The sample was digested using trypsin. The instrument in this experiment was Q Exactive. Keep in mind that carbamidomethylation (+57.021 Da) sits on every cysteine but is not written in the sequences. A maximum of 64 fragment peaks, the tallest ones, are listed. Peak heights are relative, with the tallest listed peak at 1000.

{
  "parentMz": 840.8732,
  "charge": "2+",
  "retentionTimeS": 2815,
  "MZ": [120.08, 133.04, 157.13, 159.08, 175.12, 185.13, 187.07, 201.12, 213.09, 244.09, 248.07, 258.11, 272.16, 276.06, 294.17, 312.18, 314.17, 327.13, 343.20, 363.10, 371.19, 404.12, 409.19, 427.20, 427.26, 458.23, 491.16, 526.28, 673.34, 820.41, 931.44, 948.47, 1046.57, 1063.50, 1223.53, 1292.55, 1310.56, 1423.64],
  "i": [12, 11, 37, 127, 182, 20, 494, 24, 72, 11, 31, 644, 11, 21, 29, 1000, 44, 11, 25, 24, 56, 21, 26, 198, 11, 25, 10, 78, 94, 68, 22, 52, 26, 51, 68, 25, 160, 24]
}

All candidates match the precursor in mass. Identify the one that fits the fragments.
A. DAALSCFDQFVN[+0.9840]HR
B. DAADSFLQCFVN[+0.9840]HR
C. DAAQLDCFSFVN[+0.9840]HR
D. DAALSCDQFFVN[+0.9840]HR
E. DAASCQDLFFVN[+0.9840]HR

DAALSCDQFFVN[+0.9840]HR, labeled D. Matched b and y ion counts: 13 for A, 8 for B, 8 for C, 15 for D and 9 for E.

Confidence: almost certain, 99%
Fragment annotation: y1 (175.12) | y2 (312.18) | y3 (427.20) | y4 (526.28) | y5 (673.34) | y6 (820.41) | y7 (948.47) | y8 (1063.50) | y9 (1223.53) | y10 (1310.56) | y11 (1423.64) | b2 (187.07) | b3 (258.11) | b4 (371.19) | b5 (458.23) | y2-H2O (294.17) | y3-H2O (409.19) | y7-NH3 (931.44) | y10-H2O (1292.55) | a2 (159.08) | a4 (343.20) | internal AL-CO (157.13) | internal AL (185.13) | internal LS (201.12) | internal DQ (244.09) | internal SC (248.07) | internal ALS (272.16) | internal CD (276.06) | internal SCD (363.10) | internal CDQ (404.12) | internal SCDQ (491.16) | immonium F (120.08) | immonium C(cam) (133.04)